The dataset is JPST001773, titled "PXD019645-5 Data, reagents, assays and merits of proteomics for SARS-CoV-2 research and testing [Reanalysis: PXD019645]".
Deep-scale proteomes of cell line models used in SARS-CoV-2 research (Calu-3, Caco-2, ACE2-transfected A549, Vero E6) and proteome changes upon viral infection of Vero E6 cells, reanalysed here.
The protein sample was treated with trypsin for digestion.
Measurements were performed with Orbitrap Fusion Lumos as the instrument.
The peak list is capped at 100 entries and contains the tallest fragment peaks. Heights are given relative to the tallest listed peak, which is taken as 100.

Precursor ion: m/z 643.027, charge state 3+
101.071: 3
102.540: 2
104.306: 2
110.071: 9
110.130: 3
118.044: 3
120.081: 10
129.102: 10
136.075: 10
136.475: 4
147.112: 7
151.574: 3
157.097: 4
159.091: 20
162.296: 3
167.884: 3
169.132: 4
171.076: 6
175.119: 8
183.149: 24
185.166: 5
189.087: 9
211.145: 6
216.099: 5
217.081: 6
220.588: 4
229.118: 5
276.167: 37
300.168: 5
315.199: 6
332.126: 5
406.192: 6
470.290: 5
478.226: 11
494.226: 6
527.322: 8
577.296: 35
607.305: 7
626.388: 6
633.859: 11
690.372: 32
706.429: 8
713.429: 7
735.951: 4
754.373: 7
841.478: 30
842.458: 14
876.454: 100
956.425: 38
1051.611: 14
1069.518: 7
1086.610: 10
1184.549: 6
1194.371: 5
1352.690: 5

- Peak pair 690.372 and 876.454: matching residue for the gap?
  The gap is 186.082, which matches tryptophan (W), residue mass 186.079.

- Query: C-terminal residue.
  Residue: arginine (R).

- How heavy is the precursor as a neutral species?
  First m/z − 1.00728, then × 3: 1926.059 Da.

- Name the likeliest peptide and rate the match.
  1. KIVEGVSQPIWLVSDTR - 99%

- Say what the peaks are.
  876.454 is y7+, 276.167 is y2+, 577.296 is y5+, 690.372 is y6+, 841.478 is b8+, 183.149 is internal PI-CO, 159.091 is imm. W, 1051.611 is b10+, 478.226 is y4+, 129.102 is internal GV-CO, 1086.610 is y9+, 189.087 is internal DT-CO, 527.322 is b5+, 175.119 is y1+, 713.429 is b7+, 626.388 is b6+, 211.145 is internal PI, 217.081 is internal DT, 216.099 is internal SQ, 229.118 is internal VE, 470.290 is b4+, 157.097 is internal GV, 101.071 is imm. Q